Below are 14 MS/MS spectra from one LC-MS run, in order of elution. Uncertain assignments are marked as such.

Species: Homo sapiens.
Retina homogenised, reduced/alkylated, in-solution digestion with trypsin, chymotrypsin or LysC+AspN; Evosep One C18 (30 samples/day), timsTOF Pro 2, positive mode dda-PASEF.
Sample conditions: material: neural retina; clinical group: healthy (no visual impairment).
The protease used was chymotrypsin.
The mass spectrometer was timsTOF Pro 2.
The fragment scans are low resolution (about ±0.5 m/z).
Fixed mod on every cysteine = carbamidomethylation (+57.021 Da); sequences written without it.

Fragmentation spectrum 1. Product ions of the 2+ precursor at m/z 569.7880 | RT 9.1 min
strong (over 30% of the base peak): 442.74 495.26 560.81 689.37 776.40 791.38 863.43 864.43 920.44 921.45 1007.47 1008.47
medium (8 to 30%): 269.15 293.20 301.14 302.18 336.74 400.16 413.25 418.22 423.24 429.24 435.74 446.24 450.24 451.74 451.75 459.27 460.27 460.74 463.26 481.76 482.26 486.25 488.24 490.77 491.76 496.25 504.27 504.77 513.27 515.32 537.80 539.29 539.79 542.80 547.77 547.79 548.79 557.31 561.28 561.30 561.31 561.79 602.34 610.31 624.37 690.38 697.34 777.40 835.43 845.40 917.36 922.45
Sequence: VSRATSSSSGSL (confidence 0.99)
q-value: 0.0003
Cleavage: one end was not made by the enzyme
Assignments: 920.44 [b10], 776.40 [b8], 863.43 [b9], 689.37 [b7], 1007.47 [b11], 864.43 [b9 iso1], 560.81 [p-H2O^2], 1008.47 [b11 iso1], 921.45 [b10 iso1], 602.34 [b6], 450.24 [y5], 777.40 [b8 iso1], 690.38 [b7 iso1], 624.37 [y7], 515.32 [b5], 845.40 [b9-H2O]

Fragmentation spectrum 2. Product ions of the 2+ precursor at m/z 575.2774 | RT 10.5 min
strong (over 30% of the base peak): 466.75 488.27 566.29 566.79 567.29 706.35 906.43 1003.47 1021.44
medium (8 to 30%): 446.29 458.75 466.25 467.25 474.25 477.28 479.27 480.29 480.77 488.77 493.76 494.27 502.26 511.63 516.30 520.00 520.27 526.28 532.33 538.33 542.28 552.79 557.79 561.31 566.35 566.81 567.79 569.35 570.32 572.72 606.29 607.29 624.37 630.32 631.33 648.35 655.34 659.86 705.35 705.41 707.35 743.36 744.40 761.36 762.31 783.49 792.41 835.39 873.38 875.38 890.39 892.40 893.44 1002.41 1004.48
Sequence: KDEEKMELQ (confidence 0.50) or KDEEKMEIQ (confidence 0.50)
These differ only by I and L, which have the same mass.
Assignments for the first candidate: 566.29 [p-H2O^2], 1021.44 [y8], 1003.47 [b8], 906.43 [y7], 630.32 [b5], 890.39 [b7], 873.38 [b7-NH3], 761.36 [b6], 520.27 [y4], 648.35 [y5], 743.36 [b6-H2O], 762.31 [b6 iso1]

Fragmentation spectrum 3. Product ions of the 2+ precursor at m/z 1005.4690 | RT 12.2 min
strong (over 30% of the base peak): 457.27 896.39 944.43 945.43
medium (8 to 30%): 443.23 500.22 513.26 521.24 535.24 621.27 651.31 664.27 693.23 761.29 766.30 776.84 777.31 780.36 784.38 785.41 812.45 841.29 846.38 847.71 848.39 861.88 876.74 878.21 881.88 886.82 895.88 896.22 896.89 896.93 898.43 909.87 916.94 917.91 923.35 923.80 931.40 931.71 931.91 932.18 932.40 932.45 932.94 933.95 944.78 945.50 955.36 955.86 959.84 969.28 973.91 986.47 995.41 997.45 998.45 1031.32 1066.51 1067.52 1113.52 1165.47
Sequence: KAGEAPTENPAPPTQQSSAE (confidence 0.90)
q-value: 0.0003
Cleavage: one end was not made by the enzyme
Assignments: 944.43 [y9], 896.39 [b18^2], 457.27 [b5], 1066.51 [b11], 898.43 [b9], 995.41 [b10], 1067.52 [b11 iso1], 521.24 [y5], 784.38 [b8], 766.30 [b8-H2O]

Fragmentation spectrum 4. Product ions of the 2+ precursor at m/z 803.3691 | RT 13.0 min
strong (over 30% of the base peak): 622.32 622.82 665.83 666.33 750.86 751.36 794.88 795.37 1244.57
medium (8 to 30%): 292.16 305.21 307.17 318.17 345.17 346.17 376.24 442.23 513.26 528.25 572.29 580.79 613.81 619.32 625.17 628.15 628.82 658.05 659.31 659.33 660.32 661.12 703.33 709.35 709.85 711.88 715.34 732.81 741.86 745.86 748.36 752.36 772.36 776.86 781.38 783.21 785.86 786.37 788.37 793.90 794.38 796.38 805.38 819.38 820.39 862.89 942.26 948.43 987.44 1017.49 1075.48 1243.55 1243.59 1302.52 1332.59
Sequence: STSSPAQQAENEAKAS (confidence 0.99)
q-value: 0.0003
Cleavage: one end was not made by the enzyme
Assignments: 622.32 [y12^2], 750.86 [b15^2 or y15-H2O^2], 665.83 [y13^2], 794.38 [p-H2O^2], 345.17 [b4-H2O], 659.31 [b7], 748.36 [y7], 305.21 [y3], 1243.59 [y12], 709.35 [y14^2], 819.38 [y8], 442.23 [b5-H2O], 619.32 [y6], 987.44 [b10], 1075.48 [y10], 376.24 [y4], 513.26 [b6-H2O]

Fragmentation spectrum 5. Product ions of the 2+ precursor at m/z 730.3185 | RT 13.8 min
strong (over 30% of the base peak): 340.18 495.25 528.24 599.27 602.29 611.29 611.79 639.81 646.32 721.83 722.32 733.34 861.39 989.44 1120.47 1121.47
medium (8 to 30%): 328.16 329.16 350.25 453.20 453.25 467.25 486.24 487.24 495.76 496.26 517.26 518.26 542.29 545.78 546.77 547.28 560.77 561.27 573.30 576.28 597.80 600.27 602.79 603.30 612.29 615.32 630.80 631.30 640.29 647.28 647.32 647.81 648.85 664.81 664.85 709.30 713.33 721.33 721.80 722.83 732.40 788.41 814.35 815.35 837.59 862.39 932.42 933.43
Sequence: MGSNKGASQAGMTGY (confidence 0.99)
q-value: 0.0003
Cleavage: one end was not made by the enzyme
Assignments: 340.18 [y3], 611.29 [b13^2], 861.39 [b9], 599.27 [y6], 989.44 [b11], 646.32 [b7], 528.24 [y5], 733.34 [b8], 1120.47 [b12], 495.25 [b11^2], 639.81 [b14^2], 932.42 [b10], 518.26 [b5], 664.85 [y14^2], 721.33 [p-H2O^2], 814.35 [y8], 862.39 [b9 iso1], 453.20 [y4-H2O], 709.30 [y7-H2O], 547.28 [a6], 600.27 [y6 iso1], 647.28 [b7 iso1]

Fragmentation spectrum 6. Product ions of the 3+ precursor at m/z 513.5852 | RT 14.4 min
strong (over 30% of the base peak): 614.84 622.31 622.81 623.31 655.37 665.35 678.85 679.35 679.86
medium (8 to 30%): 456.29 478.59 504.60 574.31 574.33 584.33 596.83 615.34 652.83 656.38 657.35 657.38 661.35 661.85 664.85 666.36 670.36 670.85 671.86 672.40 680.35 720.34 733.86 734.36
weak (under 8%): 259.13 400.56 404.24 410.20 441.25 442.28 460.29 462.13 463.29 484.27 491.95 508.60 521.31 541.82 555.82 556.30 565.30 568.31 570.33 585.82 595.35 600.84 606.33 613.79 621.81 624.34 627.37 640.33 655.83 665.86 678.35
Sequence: DALRQAKQESTEY (confidence 0.75)
Assignments: 679.35 [b12^2], 614.84 [b11^2], 655.37 [b6], 670.36 [b12-H2O^2], 584.33 [b5], 456.29 [b4 or b8^2], 478.59 [y8^2]

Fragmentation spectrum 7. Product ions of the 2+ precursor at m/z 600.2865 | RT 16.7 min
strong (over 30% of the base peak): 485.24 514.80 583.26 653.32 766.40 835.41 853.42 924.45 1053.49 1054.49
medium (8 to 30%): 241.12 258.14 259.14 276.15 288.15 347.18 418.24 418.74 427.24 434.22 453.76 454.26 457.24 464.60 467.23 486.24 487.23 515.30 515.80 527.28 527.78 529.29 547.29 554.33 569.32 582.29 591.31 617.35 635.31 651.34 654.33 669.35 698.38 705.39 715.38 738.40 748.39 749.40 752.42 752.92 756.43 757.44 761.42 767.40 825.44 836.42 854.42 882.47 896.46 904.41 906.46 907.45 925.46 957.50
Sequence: PHSYPALSAEQ (confidence 0.98)
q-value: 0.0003
Cleavage: one end was not made by the enzyme
Assignments: 766.40 [b7], 1053.49 [b10], 853.42 [b8], 653.32 [b6], 924.45 [b9], 835.41 [b8-H2O], 1054.49 [b10 iso1], 485.24 [b4], 748.39 [b7-H2O], 715.38 [y7], 434.22 [y4], 767.40 [b7 iso1], 836.42 [b8-H2O iso1], 854.42 [b8 iso1], 925.46 [b9 iso1], 467.23 [b4-H2O], 547.29 [y5], 258.14 [y2-H2O], 906.46 [b9-H2O], 457.24 [a4], 591.31 [p-H2O^2], 654.33 [b6 iso1], 347.18 [y3], 749.40 [b7-H2O iso1], 529.29 [y5-H2O], 276.15 [y2], 582.29 [b5], 486.24 [b4 iso1], 635.31 [b6-H2O], 698.38 [y7-NH3]

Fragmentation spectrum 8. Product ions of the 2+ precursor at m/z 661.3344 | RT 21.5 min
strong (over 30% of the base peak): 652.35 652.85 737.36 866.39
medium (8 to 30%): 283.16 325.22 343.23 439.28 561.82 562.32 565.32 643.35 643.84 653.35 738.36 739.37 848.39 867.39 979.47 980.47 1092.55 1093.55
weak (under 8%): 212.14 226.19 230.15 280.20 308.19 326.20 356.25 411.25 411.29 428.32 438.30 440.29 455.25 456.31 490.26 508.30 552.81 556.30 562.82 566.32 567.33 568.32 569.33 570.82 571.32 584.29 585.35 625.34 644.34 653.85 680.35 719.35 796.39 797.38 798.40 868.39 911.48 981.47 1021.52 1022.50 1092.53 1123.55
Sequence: QTLLEGDGPKTY (confidence 0.99)
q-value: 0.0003
Cleavage: one end was not made by the enzyme
Assignments: 652.35 [p-H2O^2], 737.36 [y7], 866.39 [y8], 979.47 [y9], 867.39 [y8 iso1], 738.36 [y7 iso1], 565.32 [y5], 439.28 [b4-NH3], 980.47 [y9 iso1], 1092.55 [y10], 848.39 [y8-H2O], 343.23 [b3], 1093.55 [y10 iso1], 283.16 [y2], 325.22 [b3-H2O], 568.32 [b5-NH3], 680.35 [y6], 719.35 [y7-H2O], 411.29 [y3], 567.33 [b5-H2O], 796.39 [b8-H2O], 508.30 [y4], 566.32 [y5 iso1], 456.31 [b4], 911.48 [b9], 585.35 [b5], 212.14 [b2-H2O], 230.15 [b2], 569.33 [b5-NH3 iso1], 1021.52 [b10-H2O], 438.30 [b4-H2O], 428.32 [a4], 1123.55 [b11-NH3], 440.29 [b4-NH3 iso1], 625.34 [b6-NH3]

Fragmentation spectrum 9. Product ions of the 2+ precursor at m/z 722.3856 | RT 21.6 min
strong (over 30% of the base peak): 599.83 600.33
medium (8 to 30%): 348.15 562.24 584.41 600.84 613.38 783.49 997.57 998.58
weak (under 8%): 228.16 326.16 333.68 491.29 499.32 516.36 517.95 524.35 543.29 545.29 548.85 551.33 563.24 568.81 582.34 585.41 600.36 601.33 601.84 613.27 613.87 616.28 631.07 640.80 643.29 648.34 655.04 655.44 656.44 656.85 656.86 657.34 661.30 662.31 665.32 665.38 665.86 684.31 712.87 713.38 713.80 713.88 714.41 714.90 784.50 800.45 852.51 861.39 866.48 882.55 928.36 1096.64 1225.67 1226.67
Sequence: SMEVDVQAPRAKL (confidence 0.99)
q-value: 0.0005
Cleavage: one end was not made by the enzyme
Assignments: 783.49 [y7], 584.41 [y5], 997.57 [y9], 562.24 [b5], 998.58 [y9 iso1], 613.38 [y11^2], 348.15 [b3], 585.41 [y5 iso1], 655.44 [y6], 882.55 [y8], 784.50 [y7 iso1], 661.30 [b6], 713.38 [p-H2O^2], 1096.64 [y10], 563.24 [b5 iso1], 1225.67 [y11], 662.31 [b6 iso1], 1226.67 [y11 iso1], 643.29 [b6-H2O]

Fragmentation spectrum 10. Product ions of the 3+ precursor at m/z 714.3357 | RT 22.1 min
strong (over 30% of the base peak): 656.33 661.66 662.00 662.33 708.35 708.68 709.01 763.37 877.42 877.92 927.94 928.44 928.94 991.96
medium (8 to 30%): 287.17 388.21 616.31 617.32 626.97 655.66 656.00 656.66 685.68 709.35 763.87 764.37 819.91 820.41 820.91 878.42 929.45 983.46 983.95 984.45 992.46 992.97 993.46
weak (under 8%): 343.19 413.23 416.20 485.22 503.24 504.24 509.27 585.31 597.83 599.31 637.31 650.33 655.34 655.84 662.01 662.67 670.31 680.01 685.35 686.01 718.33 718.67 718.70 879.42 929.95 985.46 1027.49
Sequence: SAQTDITDDSLDRKSPASSF (confidence 0.99)
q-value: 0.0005
Assignments: 927.94 [y17^2], 708.68 [p-H2O^3], 661.66 [y18^3], 877.42 [y16^2], 991.96 [y18^2], 763.37 [y14^2], 655.66 [y12^2], 819.91 [y15^2], 616.31 [b6], 388.21 [b4], 287.17 [b3], 685.68 [y19^3], 617.32 [b6 iso1], 597.83 [y11^2], 503.24 [b5], 485.22 [b5-H2O], 1027.49 [y19^2], 599.31 [b6-NH3]

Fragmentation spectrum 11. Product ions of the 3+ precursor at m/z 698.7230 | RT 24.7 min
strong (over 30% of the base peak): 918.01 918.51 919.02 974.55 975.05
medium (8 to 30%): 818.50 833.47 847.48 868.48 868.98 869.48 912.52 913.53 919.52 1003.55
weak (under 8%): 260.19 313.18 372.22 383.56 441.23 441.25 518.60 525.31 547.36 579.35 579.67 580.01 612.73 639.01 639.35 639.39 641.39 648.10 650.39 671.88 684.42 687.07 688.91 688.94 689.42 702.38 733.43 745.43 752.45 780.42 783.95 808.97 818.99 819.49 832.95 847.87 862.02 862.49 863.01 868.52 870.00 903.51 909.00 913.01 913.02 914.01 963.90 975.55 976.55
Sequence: AAQTSPSPKAGAATGRIVAVIGA (confidence 0.90)
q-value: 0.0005
Cleavage: one end was not made by the enzyme
Assignments: 918.01 [b20^2], 974.55 [b21^2], 818.50 [y18^2], 868.48 [b9 or b19^2], 912.52 [y20^2], 441.23 [b5-H2O], 260.19 [y3], 862.02 [y19^2], 976.55 [y21^2], 372.22 [b4]

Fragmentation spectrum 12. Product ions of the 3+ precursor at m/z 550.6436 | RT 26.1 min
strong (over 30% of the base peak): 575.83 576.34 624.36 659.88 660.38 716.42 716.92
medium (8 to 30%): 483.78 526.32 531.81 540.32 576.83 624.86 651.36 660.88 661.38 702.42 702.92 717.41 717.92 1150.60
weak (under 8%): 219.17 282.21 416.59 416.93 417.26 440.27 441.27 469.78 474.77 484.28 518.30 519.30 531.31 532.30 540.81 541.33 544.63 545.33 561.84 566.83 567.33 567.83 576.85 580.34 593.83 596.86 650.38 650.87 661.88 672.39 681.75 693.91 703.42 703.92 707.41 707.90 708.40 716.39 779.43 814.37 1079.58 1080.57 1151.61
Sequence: KAVDHINSTIAPALIS (confidence 0.90)
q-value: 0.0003
Cleavage: one end was not made by the enzyme
Assignments: 659.88 [b13^2], 575.83 [b11^2], 716.42 [b14^2], 624.36 [b12^2], 1150.60 [b11], 540.32 [b10^2], 483.78 [b9^2], 1151.61 [b11 iso1], 282.21 [b3-NH3], 1079.58 [b10], 219.17 [y2]

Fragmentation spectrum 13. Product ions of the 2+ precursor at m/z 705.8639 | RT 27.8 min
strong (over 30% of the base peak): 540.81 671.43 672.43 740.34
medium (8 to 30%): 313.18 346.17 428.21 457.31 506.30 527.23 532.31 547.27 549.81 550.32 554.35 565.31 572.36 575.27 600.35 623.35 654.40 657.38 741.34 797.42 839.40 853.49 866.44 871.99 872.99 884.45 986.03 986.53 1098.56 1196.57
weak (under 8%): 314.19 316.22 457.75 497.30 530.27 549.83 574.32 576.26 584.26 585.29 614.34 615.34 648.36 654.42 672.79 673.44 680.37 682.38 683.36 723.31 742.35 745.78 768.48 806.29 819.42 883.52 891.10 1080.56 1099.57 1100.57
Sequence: TITKQVPNESFF (confidence 0.99)
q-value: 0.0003
Cleavage: one end was not made by the enzyme
Assignments: 671.43 [b6], 740.34 [y6], 540.81 [b10-H2O^2], 672.43 [b6 iso1], 741.34 [y6 iso1], 313.18 [y2], 506.30 [b9^2], 1098.56 [b10], 623.35 [b11^2], 654.40 [b6-NH3], 554.35 [b5-H2O], 572.36 [b5], 549.81 [b10^2], 1196.57 [y10], 839.40 [y7], 1080.56 [b10-H2O], 723.31 [y6-NH3], 316.22 [b3], 768.48 [b7], 1099.57 [b10 iso1]

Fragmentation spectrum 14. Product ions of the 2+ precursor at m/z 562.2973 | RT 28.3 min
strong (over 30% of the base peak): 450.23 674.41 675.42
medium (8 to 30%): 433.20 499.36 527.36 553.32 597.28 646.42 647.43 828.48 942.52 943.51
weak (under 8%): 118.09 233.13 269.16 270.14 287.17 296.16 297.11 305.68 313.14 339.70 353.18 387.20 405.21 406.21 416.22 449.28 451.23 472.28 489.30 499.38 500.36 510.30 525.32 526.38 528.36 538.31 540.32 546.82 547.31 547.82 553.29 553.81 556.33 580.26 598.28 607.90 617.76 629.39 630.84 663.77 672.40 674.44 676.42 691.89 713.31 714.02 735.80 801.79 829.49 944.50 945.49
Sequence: RVTGLFPGNY (confidence 0.99)
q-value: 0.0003
Cleavage: one end was not made by the enzyme
Assignments: 674.41 [b6], 450.23 [y4], 646.42 [a6], 828.48 [b8], 527.36 [b5], 942.52 [b9], 597.28 [y5], 433.20 [y4-NH3], 553.32 [p-H2O^2], 943.51 [b9 iso1], 499.36 [a5], 829.49 [b8 iso1], 451.23 [y4 iso1], 528.36 [b5 iso1], 296.16 [y2], 598.28 [y5 iso1]